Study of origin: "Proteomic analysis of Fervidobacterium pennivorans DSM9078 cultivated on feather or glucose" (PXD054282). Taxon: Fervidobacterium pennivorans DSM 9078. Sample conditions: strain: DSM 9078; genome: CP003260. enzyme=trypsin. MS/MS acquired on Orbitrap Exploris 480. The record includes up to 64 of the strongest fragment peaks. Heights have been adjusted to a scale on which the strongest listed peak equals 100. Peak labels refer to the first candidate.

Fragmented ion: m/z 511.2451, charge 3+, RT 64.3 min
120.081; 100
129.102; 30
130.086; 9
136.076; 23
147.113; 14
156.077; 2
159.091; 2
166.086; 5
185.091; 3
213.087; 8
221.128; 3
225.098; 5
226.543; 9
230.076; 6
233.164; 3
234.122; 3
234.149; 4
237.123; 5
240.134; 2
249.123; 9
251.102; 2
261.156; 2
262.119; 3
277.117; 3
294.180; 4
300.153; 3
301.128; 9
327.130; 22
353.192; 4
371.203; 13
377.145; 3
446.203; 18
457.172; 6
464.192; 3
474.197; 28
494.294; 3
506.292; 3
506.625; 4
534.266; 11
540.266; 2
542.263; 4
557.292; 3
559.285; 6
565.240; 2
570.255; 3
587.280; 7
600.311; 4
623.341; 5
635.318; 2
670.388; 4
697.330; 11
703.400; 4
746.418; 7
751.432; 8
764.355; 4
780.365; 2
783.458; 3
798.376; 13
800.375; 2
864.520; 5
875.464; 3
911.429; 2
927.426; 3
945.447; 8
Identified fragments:
y1 +K	147.11
y3 +HS	371.20
y4 +Y	534.27
y5 +Y	697.33
y6 +T	798.38
y7 +F	945.45
b2 +PD	213.09
b3 +N	327.13
b4 +F	474.20
b5 +I	587.28
y1-18	129.10
y1-17	130.09
y3-18	353.19
y6-18	780.37
y7-18	927.43
b4-17	457.17
b5-17	570.26
a2	185.09
a4	446.20
a5	559.29
internal FT-28	221.13
internal HS	225.10
internal DN	230.08
internal NF-28	234.12
internal FT	249.12
internal NF	262.12
internal YH	301.13
internal DNF	377.15
internal YYH	464.19
internal TYYH	565.24
immonium F	120.08
immonium Y	136.08
Ranking:
* PDNFIFTYYHSK - confident, 99%
PTMs: none
Elemental formula: C74H98N16O20
Theoretical neutral mass: 1530.7143 Da
Precursor error: -0.6 ppm
Matched intensity: 76%
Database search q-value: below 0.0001
Protein's organism: Fervidobacterium pennivorans
Neutral mass: 1530.713 Da